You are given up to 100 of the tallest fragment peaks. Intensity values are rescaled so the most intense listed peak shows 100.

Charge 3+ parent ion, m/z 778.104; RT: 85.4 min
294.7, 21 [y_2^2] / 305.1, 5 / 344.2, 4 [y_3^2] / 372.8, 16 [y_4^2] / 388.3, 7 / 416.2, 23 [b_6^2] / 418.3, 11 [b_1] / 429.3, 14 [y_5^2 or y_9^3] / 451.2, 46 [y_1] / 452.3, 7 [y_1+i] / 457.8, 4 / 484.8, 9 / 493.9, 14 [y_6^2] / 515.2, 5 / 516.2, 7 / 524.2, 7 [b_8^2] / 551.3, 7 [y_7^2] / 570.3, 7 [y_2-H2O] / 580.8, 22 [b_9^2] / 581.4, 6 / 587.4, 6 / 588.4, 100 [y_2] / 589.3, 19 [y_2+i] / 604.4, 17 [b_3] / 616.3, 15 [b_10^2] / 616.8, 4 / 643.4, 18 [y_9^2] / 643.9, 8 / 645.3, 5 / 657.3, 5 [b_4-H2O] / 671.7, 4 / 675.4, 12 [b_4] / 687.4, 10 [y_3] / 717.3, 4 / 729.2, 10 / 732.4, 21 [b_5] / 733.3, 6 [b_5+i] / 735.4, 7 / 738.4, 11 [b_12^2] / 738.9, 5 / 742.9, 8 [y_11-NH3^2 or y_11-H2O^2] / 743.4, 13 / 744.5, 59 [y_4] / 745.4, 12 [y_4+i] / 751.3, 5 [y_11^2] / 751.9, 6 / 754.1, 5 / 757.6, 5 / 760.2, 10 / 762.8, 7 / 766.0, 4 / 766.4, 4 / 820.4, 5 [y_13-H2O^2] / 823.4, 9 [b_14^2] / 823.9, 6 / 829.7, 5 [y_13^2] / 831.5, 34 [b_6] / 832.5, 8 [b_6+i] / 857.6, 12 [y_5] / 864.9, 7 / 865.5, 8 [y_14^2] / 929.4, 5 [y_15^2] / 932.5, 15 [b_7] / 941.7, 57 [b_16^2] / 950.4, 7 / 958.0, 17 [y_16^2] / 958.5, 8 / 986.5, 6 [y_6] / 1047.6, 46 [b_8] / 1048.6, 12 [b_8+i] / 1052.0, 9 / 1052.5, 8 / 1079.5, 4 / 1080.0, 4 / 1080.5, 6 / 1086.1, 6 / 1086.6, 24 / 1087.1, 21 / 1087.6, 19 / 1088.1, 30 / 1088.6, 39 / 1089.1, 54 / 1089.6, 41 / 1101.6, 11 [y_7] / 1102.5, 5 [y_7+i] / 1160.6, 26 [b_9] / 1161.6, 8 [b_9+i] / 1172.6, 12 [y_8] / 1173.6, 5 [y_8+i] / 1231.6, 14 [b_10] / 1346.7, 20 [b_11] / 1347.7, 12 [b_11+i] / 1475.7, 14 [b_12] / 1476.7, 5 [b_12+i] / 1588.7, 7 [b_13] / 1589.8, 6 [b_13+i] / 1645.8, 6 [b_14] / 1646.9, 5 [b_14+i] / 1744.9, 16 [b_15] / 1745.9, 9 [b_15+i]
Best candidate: [+304.2071]-LGEAGVTDIADELGVHK[+304.2071]
Probability: 99%
Chemical formula: C90[13C]14H172N22[15N]4O33 | Bond coverage: 16 of 16 | Organism: Streptomyces formicae | Measured neutral mass: 2331.290 Da

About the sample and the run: organism=Streptomyces formicae. Experimental condition: material: whole-cell biomass; medium: SFM agar; time: 5 days growth. Enzymatic digestion was performed using trypsin. The measurements used Orbitrap Eclipse as the mass spectrometer and CID for fragmentation. Fragment tolerance: 0.5 m/z.